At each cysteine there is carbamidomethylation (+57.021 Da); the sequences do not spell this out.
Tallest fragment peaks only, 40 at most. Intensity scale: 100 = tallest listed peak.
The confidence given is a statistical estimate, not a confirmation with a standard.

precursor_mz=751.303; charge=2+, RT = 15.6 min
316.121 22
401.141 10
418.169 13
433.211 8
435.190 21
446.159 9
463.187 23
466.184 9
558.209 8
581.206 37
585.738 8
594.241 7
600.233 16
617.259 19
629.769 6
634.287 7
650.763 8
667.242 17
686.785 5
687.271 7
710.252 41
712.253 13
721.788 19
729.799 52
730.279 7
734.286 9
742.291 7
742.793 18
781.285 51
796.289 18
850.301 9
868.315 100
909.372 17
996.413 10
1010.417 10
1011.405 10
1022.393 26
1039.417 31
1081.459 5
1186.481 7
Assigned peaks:
  466.184 y3
  581.206 y4
  710.252 y5
  781.285 y6
  868.315 y7
  1039.417 y8
  1186.481 y9
  650.763 y10(2+)
  316.121 b3
  463.187 b4
  634.287 b5
  850.301 y7-18
  1022.393 y8-17
  446.159 b4-17
  617.259 b5-17
  435.190 a4
  742.291 precursor-18(2+)
  742.793 precursor-17(2+)
  433.211 int. NFK[+43.0058]
Sequences that fit:
- SNNFK[+43.0058]SAEDCMR, probability 90%
Modified residues: carbamylation on K5; Bond coverage: 8 of 11; Order not fixed by the main ion series: S1-N2, C10-R12

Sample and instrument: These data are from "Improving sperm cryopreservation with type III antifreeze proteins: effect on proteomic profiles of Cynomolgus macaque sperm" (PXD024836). The sample: organism: Macaca fascicularis; material: sperm. The protease used was trypsin. The experiment used timsTOF Pro as its mass spectrometer.